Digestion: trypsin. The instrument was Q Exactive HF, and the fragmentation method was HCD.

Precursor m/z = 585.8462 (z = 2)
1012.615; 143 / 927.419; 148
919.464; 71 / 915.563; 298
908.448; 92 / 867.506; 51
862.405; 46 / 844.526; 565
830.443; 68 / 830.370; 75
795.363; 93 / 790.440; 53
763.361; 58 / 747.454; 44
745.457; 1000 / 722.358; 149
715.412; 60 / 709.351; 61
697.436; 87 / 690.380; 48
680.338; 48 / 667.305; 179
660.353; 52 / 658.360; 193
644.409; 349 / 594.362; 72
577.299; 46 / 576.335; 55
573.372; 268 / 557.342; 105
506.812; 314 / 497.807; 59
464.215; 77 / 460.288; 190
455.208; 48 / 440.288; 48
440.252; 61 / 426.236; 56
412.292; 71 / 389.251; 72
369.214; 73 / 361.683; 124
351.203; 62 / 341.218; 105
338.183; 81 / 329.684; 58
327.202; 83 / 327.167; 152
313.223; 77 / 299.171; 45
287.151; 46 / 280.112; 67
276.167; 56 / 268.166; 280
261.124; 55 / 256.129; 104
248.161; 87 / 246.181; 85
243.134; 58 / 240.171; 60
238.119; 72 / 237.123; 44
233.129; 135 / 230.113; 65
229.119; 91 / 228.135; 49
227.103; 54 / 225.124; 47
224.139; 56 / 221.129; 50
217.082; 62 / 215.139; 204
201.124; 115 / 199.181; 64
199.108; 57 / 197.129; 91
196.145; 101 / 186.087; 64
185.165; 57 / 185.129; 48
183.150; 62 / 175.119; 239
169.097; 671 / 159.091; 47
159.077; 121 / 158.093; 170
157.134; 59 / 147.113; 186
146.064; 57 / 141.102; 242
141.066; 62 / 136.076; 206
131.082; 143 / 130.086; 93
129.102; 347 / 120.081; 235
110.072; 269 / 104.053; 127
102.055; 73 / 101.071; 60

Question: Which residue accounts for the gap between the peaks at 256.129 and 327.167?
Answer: A gap of 71.038 fits alanine (A), residue mass 71.037.

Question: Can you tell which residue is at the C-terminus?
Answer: Residue: arginine (R).

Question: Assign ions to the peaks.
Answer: {"175.119": "y1 +R", "276.167": "y2 +T", "389.251": "y3 +I", "460.288": "y4 +A", "573.372": "y5 +L", "644.409": "y6 +A", "745.457": "y7 +T", "844.526": "y8 +V", "915.563": "y9 +A", "1012.615": "y10 +P", "506.812": "y10++", "159.077": "b2 +AS", "256.129": "b3 +P", "327.167": "b4 +A", "426.236": "b5 +V", "158.093": "y1-NH3", "497.807": "y10-H2O++", "141.066": "b2-H2O", "238.119": "b3-H2O", "131.082": "a2", "228.135": "a3", "299.171": "a4", "268.166": "internal-PAV", "369.214": "internal-PAVT", "440.252": "internal-PAVTA"}

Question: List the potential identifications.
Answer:
1) ASPAVTALAITR, 0.99